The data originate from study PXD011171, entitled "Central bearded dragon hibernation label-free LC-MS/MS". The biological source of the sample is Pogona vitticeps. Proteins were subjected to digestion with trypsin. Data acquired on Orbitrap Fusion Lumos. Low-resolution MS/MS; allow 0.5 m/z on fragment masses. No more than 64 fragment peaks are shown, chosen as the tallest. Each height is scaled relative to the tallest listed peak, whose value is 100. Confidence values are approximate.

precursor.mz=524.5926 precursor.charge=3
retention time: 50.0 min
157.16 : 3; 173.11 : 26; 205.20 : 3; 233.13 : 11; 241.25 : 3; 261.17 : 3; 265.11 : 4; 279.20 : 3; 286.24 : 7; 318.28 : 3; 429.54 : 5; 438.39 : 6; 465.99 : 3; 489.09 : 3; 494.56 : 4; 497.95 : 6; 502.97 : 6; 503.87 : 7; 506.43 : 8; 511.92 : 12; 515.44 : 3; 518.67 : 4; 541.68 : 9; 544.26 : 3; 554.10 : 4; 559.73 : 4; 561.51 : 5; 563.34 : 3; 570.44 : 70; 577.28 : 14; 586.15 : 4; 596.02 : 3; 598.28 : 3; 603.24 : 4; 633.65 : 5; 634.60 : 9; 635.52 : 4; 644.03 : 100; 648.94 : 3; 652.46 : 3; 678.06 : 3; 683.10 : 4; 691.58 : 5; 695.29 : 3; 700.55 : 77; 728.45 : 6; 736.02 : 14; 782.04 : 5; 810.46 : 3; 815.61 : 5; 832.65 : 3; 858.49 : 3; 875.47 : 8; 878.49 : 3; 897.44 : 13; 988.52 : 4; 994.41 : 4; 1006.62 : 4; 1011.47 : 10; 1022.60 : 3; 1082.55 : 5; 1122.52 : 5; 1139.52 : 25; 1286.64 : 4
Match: TALFGANSNRKFMD (99%)
Elemental formula: C68H106N20O21S | Mass error: -0.2 ppm | Bond coverage: 9 of 13 | Organism: Pogona vitticeps | Neutral mass: 1570.756 Da
Fragment assignments: 173.11: b2 | 265.11: y2 | 286.24: b3 | 506.43: y8^2+ | 541.68: y9^2+ | 570.44: y10^2+ | 644.03: y11^2+ | 700.55: y12^2+ | 736.02: y13^2+ | 810.46: y6 | 897.44: y7 | 994.41: y8-17 | 1011.47: y8 | 1082.55: y9 | 1122.52: y10-17 | 1139.52: y10 | 1286.64: y11